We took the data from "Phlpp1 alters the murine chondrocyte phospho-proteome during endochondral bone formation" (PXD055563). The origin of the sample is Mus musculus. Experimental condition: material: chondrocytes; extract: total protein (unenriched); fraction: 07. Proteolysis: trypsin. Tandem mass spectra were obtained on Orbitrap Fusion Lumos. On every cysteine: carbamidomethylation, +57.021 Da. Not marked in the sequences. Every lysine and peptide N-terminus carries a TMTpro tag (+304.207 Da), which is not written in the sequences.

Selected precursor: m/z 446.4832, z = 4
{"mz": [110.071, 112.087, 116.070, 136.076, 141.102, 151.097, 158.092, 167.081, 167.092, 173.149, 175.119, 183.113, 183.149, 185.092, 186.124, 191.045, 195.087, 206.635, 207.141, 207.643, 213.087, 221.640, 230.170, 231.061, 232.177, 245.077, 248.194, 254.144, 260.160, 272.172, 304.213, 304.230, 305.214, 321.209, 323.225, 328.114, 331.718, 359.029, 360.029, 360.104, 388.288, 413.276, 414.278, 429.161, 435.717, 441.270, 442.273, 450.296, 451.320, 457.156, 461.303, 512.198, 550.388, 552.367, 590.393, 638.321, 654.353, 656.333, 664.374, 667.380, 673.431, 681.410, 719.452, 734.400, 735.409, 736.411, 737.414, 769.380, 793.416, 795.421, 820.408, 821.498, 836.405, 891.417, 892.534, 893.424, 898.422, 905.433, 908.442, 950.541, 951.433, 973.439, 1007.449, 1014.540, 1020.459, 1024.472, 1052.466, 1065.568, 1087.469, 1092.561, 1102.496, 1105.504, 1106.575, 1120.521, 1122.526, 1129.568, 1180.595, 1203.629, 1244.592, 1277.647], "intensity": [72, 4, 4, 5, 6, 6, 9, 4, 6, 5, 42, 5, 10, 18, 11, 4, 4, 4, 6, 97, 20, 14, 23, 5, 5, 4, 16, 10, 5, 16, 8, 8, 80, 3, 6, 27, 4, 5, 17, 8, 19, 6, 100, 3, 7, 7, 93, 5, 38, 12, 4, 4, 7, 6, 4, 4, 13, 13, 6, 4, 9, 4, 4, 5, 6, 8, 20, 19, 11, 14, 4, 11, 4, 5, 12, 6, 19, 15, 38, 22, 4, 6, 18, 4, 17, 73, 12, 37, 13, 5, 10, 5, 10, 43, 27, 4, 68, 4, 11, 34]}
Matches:
1. HPDDEMM(ox)KR, 0.55
2. HPDDEM(ox)MKR, 0.40
Protein's organism: Mus musculus
Precursor neutral mass: 1781.904 Da
Matched peaks for the first candidate: {"y(1)": 175.119, "y(2)^2+": 304.213, "y(5)": 1014.540, "y(6)": 1129.568, "y(7)": 1244.592, "b(1)": 442.273, "b(1)^2+": 221.640, "b(3)": 654.353, "b(4)": 769.380, "b(5)": 898.422, "y(1)-NH3": 158.092, "y(2)-NH3": 590.393, "y(4)-CH4SO": 821.498, "y(5)-CH4SO": 950.541, "y(6)-CH4SO": 1065.568, "y(7)-CH4SO": 1180.595, "y(8)-CH4SO": 1277.647, "a(1)": 414.278, "internal-PDD": 328.114, "internal-DDE": 360.104, "internal-PDDE": 457.156, "imm(H)": 110.071, "imm(R-NH3)": 112.087, "intact tag": 305.214}